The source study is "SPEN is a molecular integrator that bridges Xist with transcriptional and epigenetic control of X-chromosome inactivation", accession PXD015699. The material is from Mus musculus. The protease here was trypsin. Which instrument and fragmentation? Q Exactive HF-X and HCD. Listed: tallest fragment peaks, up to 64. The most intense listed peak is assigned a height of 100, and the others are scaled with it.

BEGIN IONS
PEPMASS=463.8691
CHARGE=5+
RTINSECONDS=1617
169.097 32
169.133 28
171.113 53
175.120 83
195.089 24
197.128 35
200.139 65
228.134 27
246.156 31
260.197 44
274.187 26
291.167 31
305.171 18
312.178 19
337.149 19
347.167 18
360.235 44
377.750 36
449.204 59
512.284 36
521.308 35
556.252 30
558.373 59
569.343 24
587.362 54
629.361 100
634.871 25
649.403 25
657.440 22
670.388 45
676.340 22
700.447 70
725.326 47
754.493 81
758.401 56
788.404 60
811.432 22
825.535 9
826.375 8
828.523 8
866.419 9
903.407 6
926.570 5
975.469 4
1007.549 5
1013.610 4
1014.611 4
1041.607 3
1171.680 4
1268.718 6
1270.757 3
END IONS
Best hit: SQKPAPAAPAKPGTSTAPVVVGKR (high)
Theoretical neutral mass: 2314.3121 Da; Mass error: -1.3 ppm; Intensity explained: 27%; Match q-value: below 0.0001; Precursor neutral mass: 2314.309 Da
Fragment matches:
- y1 +R, 175.120
- y3 +GK, 360.235
- y5 +VV, 558.373
- y6 +V, 657.440
- y7 +P, 754.493
- y7 2+, 377.750
- y8 +A, 825.535
- y9 +T, 926.570
- y10 +S, 1013.610
- y12 +GT, 1171.680
- y13 2+ +P, 634.871
- b5, 512.284
- b6 2+ +P, 305.171
- y22-H2O 2+, 1041.607
- y10 isotope, 1014.611